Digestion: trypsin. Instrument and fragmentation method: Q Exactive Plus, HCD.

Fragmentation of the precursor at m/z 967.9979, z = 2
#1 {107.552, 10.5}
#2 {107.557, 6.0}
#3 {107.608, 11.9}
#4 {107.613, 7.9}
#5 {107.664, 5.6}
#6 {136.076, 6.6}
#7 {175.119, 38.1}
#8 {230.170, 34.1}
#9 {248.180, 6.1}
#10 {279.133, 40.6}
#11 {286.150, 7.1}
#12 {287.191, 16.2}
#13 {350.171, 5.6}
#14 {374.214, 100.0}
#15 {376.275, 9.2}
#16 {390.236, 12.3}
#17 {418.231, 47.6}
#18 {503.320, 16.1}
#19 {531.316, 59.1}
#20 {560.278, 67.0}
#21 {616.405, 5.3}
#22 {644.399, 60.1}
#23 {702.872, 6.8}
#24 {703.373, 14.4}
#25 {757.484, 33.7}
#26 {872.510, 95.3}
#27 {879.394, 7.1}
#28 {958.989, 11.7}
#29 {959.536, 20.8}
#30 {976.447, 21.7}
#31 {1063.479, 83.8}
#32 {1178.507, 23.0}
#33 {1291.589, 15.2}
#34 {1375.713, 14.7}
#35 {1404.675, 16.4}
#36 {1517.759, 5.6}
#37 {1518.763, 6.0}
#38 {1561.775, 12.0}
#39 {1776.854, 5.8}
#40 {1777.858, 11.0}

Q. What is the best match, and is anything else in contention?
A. (+229.16)-GMILIDSPGFDADAQR
Reliability: almost certain

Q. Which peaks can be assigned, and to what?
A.
175.119 → y1+
230.170 → tag ion
286.150 → y2-NH3+
287.191 → b1+
374.214 → y3+
390.236 → a2+
418.231 → b2+
503.320 → a3+
531.316 → b3+
560.278 → y5+
616.405 → a4+
644.399 → b4+
757.484 → b5+
872.510 → b6+
879.394 → y8+
958.989 → prec-H2O++
959.536 → b7+
976.447 → y9+
1063.479 → y10+
1178.507 → y11+
1291.589 → y12+
1375.713 → b11+
1404.675 → y13+
1517.759 → y14+
1518.763 → y14+ M+1
1561.775 → b13+

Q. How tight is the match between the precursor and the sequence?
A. Calculated m/z 967.9958 implies an error of +2.2 ppm.

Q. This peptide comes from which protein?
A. Dynamin family protein (E8L03_14545, A0ABX6NHM7), residues 179 to 194; it is shared, with other genes numbering 1.

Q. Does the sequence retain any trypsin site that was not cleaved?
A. There are none.

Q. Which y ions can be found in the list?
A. y1, y3, y5, y8, y9, y10, y11, y12, y13 and y14.